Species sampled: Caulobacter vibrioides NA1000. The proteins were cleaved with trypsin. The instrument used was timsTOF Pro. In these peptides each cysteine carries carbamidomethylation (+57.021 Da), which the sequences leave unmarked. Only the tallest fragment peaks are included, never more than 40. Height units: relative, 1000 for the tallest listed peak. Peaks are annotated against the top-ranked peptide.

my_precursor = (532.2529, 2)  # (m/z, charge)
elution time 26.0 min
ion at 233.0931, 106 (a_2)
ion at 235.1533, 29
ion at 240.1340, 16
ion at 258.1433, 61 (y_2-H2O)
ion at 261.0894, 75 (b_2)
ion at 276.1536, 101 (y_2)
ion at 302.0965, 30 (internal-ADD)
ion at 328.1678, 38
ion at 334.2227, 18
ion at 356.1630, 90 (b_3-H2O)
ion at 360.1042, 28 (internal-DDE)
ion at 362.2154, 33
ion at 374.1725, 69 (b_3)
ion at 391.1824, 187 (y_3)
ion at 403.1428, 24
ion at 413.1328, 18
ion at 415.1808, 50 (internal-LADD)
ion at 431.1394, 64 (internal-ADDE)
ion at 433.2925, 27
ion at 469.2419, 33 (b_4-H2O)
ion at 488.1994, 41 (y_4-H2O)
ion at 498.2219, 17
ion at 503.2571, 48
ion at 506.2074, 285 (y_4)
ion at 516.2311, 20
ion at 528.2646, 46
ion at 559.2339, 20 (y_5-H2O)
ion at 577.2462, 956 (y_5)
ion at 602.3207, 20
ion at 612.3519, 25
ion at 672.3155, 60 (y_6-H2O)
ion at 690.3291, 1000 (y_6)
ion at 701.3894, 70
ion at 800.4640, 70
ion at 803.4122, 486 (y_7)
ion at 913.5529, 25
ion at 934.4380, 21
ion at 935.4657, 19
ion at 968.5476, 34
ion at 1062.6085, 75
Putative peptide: EMILADDEK (99%)
Elemental formula: C44H74N10O18S
Mass error: +0.9 ppm
Matched intensity: 84%
Bond coverage: 6 of 8
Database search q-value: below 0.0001
Order taken from the database: E1-M2, E8-K9